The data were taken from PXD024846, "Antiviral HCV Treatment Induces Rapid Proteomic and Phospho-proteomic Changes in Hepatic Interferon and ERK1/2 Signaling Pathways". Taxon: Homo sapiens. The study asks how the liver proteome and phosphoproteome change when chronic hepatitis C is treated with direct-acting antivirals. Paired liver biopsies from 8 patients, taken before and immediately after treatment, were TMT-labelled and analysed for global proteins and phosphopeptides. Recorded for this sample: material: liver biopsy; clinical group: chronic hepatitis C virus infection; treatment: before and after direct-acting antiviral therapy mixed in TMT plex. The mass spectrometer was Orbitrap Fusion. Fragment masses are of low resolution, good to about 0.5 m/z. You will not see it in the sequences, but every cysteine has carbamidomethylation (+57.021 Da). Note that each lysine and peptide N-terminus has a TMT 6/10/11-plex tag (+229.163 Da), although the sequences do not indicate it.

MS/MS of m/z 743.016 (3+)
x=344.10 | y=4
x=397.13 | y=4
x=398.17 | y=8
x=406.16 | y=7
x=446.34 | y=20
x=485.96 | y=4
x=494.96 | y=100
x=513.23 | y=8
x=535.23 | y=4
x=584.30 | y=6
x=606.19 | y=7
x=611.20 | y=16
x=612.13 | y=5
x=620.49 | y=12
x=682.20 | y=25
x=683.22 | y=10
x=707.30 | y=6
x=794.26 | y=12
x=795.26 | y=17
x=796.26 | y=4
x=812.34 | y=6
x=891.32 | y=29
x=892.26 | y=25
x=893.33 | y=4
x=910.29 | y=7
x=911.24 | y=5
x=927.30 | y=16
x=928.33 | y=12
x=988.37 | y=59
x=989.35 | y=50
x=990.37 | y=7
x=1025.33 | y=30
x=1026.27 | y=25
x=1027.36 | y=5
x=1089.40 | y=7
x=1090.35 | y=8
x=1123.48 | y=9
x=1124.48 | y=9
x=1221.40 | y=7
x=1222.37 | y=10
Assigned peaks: 397.13 b1+, 398.17 b2-H3PO4+, 406.16 y4+, 446.34 y9++, 494.96 y10++, 513.23 b3-H3PO4+, 535.23 y5+, 584.30 b4-H3PO4+, 606.19 y6+, 611.20 b3+, 612.13 b3+ M+1, 620.49 b9++, 682.20 b4+, 683.22 b4+ M+1, 707.30 y7+, 794.26 y8+, 795.26 b5+, 796.26 b5+ M+1, 812.34 b6-H3PO4+, 891.32 y9+, 910.29 b6+, 927.30 b7-H3PO4+, 988.37 y10+, 1025.33 b7+, 1026.27 b7+ M+1, 1089.40 y11+, 1221.40 b9-H2O+
Candidate: S[+79.9663]VDALDDLTPPSTAESGSR
Conf.: 0.99
Also possible: none in contention
Mods: phosphorylation on S1; Elemental formula: C86[13C]4H149N23[15N]O39P; Matched intensity: 75%; Protein: Lipolysis-stimulated lipoprotein receptor (LSR, Q86X29); Protein positions: 493-511; Order taken from the database: V2-D3, S16-R19